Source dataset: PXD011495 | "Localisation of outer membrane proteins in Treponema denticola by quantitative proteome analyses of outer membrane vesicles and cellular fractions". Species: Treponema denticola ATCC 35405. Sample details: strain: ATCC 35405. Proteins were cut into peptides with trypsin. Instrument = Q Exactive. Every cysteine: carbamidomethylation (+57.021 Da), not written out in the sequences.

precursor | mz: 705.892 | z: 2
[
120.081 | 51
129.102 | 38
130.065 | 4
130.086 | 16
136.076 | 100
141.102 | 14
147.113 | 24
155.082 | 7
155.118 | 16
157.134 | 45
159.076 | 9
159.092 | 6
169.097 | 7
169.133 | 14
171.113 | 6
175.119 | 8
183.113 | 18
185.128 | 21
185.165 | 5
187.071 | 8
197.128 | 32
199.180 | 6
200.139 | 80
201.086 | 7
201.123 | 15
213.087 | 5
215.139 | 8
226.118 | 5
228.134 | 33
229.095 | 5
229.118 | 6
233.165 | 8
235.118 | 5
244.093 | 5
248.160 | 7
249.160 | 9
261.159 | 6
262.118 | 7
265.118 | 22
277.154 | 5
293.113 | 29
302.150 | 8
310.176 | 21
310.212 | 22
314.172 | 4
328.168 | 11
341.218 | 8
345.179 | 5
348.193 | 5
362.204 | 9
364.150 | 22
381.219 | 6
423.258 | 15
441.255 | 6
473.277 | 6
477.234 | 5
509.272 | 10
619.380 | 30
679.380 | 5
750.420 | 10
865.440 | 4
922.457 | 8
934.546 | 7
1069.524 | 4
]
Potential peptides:
1. AIYEALMPVIYK (confidence 0.99)
Mods: none
Share of listed intensity explained: 43%
Bond coverage: 8 of 11
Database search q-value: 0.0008
Source protein: RNA polymerase sigma-24 factor, putative (TDE_0091, Q73RJ7)
Protein positions: 18-29
Taxon: Treponema denticola
Measured neutral mass: 1409.769 Da
Residues whose order the peaks leave open: A1-I2, A5-L6, P8-V9
Assigned peaks:
[
120.081 | 51 ?
129.102 | 38 y1-H2O
130.065 | 4 ?
130.086 | 16 y1-NH3
136.076 | 100 immonium Y
141.102 | 14 ?
147.113 | 24 y1
155.082 | 7 ?
155.118 | 16 ?
157.134 | 45 a2
159.076 | 9 ?
159.092 | 6 ?
169.097 | 7 ?
169.133 | 14 ?
171.113 | 6 ?
175.119 | 8 ?
183.113 | 18 ?
185.128 | 21 b2
185.165 | 5 ?
187.071 | 8 ?
197.128 | 32 ?
199.180 | 6 ?
200.139 | 80 ?
201.086 | 7 ?
201.123 | 15 ?
213.087 | 5 ?
215.139 | 8 ?
226.118 | 5 ?
228.134 | 33 ?
229.095 | 5 ?
229.118 | 6 ?
233.165 | 8 ?
235.118 | 5 ?
244.093 | 5 ?
248.160 | 7 ?
249.160 | 9 ?
261.159 | 6 ?
262.118 | 7 ?
265.118 | 22 ?
277.154 | 5 ?
293.113 | 29 ?
302.150 | 8 ?
310.176 | 21 y2
310.212 | 22 int(PVI)
314.172 | 4 int(EAL)
328.168 | 11 int(MPV)
341.218 | 8 ?
345.179 | 5 ?
348.193 | 5 b3
362.204 | 9 ?
364.150 | 22 int(YEA)
381.219 | 6 ?
423.258 | 15 y3
441.255 | 6 int(LMPV)
473.277 | 6 int(PVIY)
477.234 | 5 b4
509.272 | 10 ?
619.380 | 30 y5
679.380 | 5 ?
750.420 | 10 y6
865.440 | 4 ?
922.457 | 8 ?
934.546 | 7 y8
1069.524 | 4 ?
]